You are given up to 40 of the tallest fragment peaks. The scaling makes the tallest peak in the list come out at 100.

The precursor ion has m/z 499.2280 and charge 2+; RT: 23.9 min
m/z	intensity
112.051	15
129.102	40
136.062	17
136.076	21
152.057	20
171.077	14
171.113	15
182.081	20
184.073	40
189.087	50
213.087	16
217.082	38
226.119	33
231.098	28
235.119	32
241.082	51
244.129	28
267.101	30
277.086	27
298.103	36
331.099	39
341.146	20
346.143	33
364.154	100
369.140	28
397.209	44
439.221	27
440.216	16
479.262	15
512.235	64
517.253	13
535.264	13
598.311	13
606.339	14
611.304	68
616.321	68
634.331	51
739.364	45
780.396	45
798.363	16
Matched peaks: y1 +Y (182.08), y3 +KS (397.21), y4 +D (512.24), y5 +V (611.30), y7 +GA (739.36), b2-H2O (241.08), b3-H2O (298.10), b4-H2O (369.14), b8-H2O (798.36), a2 (231.10), immonium Y (136.08)
ID: EEGAVDKSY
Match probability: 99%
Other candidates: none
Modifications: none
Chemical formula: C42H64N10O18
Precursor error: +1.4 ppm
Matched intensity: 32%
Cleavages seen: 5 of 8
Protein match: Condensin-2 complex subunit G2 (NCAPG2, Q86XI2)
Observed mass: 996.441 Da
Order not shown by the fragments: G3-A4, K7-S8

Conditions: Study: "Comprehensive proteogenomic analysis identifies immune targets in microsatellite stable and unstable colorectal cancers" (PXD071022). The analysed material came from Homo sapiens. Experimental condition: material: primary tumor tissue (sigmoid colon); clinical group: colon adenocarcinoma; extract: HLA class I peptides (W6/32 immunoprecipitation). Proteolytic digestion was not part of the sample preparation. Tandem mass spectra were obtained on Orbitrap Ascend.